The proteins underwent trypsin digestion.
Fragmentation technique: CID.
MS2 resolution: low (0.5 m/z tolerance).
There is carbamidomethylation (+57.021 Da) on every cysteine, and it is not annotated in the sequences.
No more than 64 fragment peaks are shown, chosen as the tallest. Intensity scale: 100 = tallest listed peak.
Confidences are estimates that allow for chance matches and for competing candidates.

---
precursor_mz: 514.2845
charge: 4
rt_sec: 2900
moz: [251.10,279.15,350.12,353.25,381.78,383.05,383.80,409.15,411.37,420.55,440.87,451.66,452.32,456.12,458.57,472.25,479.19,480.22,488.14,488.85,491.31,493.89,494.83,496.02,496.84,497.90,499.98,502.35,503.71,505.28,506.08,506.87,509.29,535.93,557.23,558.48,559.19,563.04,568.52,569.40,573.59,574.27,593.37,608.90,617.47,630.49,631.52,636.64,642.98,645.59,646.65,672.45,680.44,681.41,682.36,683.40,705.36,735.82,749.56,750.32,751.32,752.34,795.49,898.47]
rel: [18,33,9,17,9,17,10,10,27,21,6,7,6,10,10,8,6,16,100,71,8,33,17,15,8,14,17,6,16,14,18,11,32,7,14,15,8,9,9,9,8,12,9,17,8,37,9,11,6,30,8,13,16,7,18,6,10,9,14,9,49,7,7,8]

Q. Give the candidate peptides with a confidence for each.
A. VRLAELLLEHDAHPNAAGK 99%

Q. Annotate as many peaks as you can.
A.
y6+: 557.23
y6++: 279.15
y9++ +DAH: 440.87
y10++ +H: 509.29
y12++ +LE: 630.49
b5+: 569.40
b6+ +L: 682.36
b7+ +L: 795.49
b11++: 645.59
b13++ +AH: 749.56
b6+ 13C: 683.40